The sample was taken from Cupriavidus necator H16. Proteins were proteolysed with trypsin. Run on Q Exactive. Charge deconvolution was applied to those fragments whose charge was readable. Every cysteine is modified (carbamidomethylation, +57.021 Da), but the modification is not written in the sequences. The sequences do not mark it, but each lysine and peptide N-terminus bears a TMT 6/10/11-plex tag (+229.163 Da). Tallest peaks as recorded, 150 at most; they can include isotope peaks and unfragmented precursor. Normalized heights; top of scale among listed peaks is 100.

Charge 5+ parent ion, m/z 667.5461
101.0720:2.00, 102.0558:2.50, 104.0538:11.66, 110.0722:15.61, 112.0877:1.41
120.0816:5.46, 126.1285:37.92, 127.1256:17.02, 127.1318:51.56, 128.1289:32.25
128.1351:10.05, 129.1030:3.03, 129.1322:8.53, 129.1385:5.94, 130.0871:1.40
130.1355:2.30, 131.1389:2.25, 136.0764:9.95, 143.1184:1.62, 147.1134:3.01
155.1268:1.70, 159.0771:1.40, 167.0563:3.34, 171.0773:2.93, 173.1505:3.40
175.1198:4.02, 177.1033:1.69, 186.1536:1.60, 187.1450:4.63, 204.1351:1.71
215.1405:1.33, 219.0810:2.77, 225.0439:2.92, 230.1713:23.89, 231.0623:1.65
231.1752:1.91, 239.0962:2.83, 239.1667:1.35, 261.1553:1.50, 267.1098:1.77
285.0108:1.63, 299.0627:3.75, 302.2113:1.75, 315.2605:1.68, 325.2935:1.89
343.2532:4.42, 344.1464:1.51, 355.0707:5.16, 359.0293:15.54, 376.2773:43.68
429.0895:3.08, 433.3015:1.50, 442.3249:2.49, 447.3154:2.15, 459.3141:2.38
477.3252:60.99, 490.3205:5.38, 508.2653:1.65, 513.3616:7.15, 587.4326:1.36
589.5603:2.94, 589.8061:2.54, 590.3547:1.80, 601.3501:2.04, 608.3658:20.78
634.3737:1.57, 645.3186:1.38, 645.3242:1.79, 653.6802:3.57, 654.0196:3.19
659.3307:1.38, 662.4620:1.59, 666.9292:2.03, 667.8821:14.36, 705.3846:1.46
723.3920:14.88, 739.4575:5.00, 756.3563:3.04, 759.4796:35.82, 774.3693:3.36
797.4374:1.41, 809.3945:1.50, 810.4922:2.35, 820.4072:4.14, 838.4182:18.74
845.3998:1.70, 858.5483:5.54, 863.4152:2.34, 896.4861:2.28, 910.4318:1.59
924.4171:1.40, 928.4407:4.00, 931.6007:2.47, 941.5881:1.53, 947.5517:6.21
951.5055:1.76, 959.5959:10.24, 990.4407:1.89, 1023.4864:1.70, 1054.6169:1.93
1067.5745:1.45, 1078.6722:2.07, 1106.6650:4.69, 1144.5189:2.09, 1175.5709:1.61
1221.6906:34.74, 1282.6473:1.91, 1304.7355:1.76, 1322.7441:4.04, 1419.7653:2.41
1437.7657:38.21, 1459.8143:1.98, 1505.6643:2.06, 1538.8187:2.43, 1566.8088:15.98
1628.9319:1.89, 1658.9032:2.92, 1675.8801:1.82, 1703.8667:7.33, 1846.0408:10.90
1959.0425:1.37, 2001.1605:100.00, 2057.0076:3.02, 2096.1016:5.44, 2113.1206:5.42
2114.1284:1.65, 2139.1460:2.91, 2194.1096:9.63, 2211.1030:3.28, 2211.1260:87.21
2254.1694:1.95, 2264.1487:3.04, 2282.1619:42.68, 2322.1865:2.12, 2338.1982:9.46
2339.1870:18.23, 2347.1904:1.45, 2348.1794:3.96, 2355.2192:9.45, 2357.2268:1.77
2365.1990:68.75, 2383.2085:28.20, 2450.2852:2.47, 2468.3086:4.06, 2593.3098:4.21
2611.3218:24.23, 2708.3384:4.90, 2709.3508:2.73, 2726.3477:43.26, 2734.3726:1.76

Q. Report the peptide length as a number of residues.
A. 23 residues long.

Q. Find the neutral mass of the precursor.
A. 3332.694 Da, found by subtracting 1.00728 from the m/z and multiplying the difference by 5.

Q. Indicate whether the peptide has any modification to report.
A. Negative.

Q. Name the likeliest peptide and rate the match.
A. KGDVTFDTDEHVRHDATIDDMTK, secure, 99%

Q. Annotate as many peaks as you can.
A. 376.2773 = y1 | 477.3252 = y2 | 239.1667 = y2++ | 608.3658 = y3 | 723.3920 = y4 | 838.4182 = y5 | 951.5055 = y6 | 587.4326 = b1 | 759.4796 = b3 | 858.5483 = b4 | 959.5959 = b5 | 1106.6650 = b6 | 1221.6906 = b7 | 1322.7441 = b8 | 1437.7657 = b9 | 1566.8088 = b10 | 1703.8667 = b11 | 1959.0425 = b13 | 653.6802 = b13+++ | 2096.1016 = b14 | 2211.1260 = b15 | 2282.1619 = b16 | 2383.2085 = b17 | 2611.3218 = b19 | 2726.3477 = b20 | 459.3141 = y2-H2O | 590.3547 = y3-H2O | 705.3846 = y4-H2O | 820.4072 = y5-H2O | 941.5881 = b5-H2O | 1304.7355 = b8-H2O | 1419.7653 = b9-H2O | 2194.1096 = b15-NH3 | 2264.1487 = b16-H2O | 2365.1990 = b17-H2O | 2593.3098 = b19-H2O | 2708.3384 = b20-H2O | 931.6007 = a5 | 1078.6722 = a6 | 1538.8187 = a10 | 1675.8801 = a11 | 2254.1694 = a16 | 2355.2192 = a17 | 187.1450 = TI-CO internal | 215.1405 = TI internal | 231.0623 = DD internal | 267.1098 = EH internal | 344.1464 = IDD internal | 508.2653 = VRHD internal | 102.0558 = Imm-E | 104.0538 = Imm-M | 110.0722 = Imm-H | 112.0877 = Imm-R-NH3 | 120.0816 = Imm-F | 230.1713 = intact tag | 126.1285 = reporter | 127.1256 = reporter | 127.1318 = reporter | 128.1289 = reporter | 128.1351 = reporter | 129.1322 = reporter | 129.1385 = reporter | 130.1355 = reporter | 131.1389 = reporter | 231.1752 = intact tag 13C | 654.0196 = b13+++ 13C | 2709.3508 = b20-H2O 13C

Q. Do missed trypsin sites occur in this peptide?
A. 2 left uncut: after K1 and R13.

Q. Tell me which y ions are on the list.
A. y1, y2, y3, y4, y5 and y6.

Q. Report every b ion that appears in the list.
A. b1, b3, b4, b5, b6, b7, b8, b9, b10, b11, b13, b14, b15, b16, b17, b19 and b20.

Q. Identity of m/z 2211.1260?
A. The ion observed at m/z 2211.1260 is b15. It represents the first 15 residues (KGDVTFDTDEHVRHD), charge 1+.